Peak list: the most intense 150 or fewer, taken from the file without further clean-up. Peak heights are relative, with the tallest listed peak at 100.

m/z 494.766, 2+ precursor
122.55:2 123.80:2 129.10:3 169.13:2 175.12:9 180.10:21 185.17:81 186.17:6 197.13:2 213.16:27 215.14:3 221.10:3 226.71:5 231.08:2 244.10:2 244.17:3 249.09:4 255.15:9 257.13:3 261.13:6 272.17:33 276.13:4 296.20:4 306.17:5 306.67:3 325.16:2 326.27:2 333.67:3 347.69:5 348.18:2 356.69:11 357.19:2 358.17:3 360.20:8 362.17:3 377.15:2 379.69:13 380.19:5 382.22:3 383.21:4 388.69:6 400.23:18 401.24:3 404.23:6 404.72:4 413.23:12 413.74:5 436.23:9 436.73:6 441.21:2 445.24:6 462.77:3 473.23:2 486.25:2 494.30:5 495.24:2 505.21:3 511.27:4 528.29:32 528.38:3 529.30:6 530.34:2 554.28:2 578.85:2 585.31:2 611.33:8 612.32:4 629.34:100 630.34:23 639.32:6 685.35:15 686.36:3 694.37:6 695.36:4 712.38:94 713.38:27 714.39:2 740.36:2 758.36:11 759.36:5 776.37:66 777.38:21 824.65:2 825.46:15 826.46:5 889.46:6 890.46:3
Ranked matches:
- VLM[+15.9949]TQQPR (confidence 99%)
Mods: oxidation on M3 | Chemical formula: C41H73N13O13S | Calculated monoisotopic mass: 987.5172 Da | Bonds covered: 7 of 7 | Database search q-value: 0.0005 | Taxon: Homo sapiens | Measured neutral mass: 987.517 Da | Residues the ladder does not order: none
Marked peaks: 175.12 y1, 272.17 y2, 400.23 y3, 528.29 y4, 629.34 y5, 776.37 y6, 388.69 y6^2, 889.46 y7, 445.24 y7^2, 213.16 b2, 360.20 b3, 255.15 y2-17, 382.22 y3-18, 383.21 y3-17, 511.27 y4-17, 611.33 y5-18, 306.17 y5-18^2, 712.38 y6-64, 758.36 y6-18, 356.69 y6-64^2, 379.69 y6-18^2, 825.46 y7-64, 413.23 y7-64^2, 436.23 y7-18^2, 296.20 b3-64, 185.17 a2, 462.77 prec-64^2, 486.25 prec-17^2, 221.10 internal M[+15.9949]T-28, 231.08 internal M[+15.9949]T-18, 249.09 internal M[+15.9949]T, 257.13 internal QQ, 261.13 internal LM[+15.9949], 358.17 internal TQQ, 505.21 internal M[+15.9949]TQQ, 186.17 a2+i, 306.67 y5-18^2+i, 357.19 y6-64^2+i, 380.19 y6-18^2+i, 413.74 y7-64^2+i, 436.73 y7-18^2+i, 529.30 y4+i, 630.34 y5+i, 713.38 y6-64+i, 714.39 y6-64+2i, 759.36 y6-18+i, 777.38 y6+i, 826.46 y7-64+i, 890.46 y7+i

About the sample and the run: The sample comes from Homo sapiens. Experimental condition: strain: HEK293T; material: nuclear extract; extract: pull-down with biotinylated G4-containing core promoter DNA; treatment: TMPyP4; dose: 20 µM. The digesting enzyme was trypsin. Mass spectrometer Orbitrap Exploris 480, fragmentation HCD.